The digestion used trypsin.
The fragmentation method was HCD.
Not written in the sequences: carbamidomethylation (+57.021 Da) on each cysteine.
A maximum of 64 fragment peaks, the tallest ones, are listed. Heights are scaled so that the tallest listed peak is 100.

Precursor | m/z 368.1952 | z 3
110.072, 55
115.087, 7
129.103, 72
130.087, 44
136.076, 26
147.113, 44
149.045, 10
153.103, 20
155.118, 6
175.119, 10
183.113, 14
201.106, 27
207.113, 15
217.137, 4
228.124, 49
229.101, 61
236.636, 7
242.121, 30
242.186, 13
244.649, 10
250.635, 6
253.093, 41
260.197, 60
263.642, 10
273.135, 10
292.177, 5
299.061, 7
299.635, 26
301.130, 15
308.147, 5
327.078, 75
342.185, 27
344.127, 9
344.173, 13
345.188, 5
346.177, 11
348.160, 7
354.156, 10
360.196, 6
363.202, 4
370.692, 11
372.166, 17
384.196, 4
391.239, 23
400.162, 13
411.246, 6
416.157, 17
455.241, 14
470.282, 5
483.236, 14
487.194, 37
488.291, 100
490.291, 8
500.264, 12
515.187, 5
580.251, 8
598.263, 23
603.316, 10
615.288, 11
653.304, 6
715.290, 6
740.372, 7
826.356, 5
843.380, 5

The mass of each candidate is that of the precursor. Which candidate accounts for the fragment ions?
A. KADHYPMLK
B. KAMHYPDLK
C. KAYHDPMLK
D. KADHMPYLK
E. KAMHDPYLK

KAYHDPMLK, choice C. The b and y ions that match come to 8 for A, 3 for B, 14 for C, 3 for D and 3 for E.

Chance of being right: 99%
Ions assigned:
ion	m/z
H immonium	110.072
y1-H2O+	129.103
y1-NH3+	130.087
Y immonium	136.076
y1+	147.113
b2-NH3+	183.113
internal PM-CO	201.106
internal PM	229.101
b4-NH3++	242.121
y2-H2O+	242.186
y4++	244.649
b4++	250.635
internal HD	253.093
y2+	260.197
internal YH-CO	273.135
b5-NH3++	299.635
internal YH	301.130
b5++	308.147
internal PML	342.185
internal DPM	344.127
b3-H2O+	345.188
b3-NH3+	346.177
b6-NH3++	348.160
b3+	363.202
y6++	370.692
internal AYH	372.166
y3+	391.239
internal YHD	416.157
y4-H2O+	470.282
b4-NH3+	483.236
internal AYHD	487.194
y4+	488.291
b4+	500.264
b5-NH3+	598.263
y5+	603.316
b5+	615.288
y6+	740.372
b7-NH3+	826.356
b7+	843.380